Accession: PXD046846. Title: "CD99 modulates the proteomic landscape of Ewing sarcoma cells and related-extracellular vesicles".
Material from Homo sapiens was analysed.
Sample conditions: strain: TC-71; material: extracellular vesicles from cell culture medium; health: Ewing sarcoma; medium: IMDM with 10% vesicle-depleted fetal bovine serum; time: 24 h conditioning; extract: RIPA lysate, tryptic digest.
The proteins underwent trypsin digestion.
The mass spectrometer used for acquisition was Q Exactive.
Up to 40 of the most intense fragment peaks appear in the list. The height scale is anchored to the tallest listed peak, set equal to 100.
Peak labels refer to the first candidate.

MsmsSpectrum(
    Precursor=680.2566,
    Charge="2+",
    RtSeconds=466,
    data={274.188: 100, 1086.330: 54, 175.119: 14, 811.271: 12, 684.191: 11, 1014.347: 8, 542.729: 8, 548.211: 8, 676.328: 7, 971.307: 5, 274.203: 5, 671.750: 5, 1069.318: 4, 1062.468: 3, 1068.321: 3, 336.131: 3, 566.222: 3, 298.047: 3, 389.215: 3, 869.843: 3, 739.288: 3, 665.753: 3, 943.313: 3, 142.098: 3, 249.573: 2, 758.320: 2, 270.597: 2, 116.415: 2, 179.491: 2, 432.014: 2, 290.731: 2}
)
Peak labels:
- y2, 274.188
- b10, 1086.330
- y1, 175.119
- b6, 684.191
- y6, 676.328
- b9, 971.307
- prec-NH3++, 671.750
- b10-H2O 13C, 1069.318
- y10, 1062.468
- b10-H2O, 1068.321
- b2, 298.047
- y3, 389.215
- a9, 943.313
Putative peptide: C[Carbamidomethyl]DSSPDSAEDVR with a sodium ion in place of a proton (+21.982 Da); the site is not settled, probability 40%
Precursor neutral mass: 1358.499 Da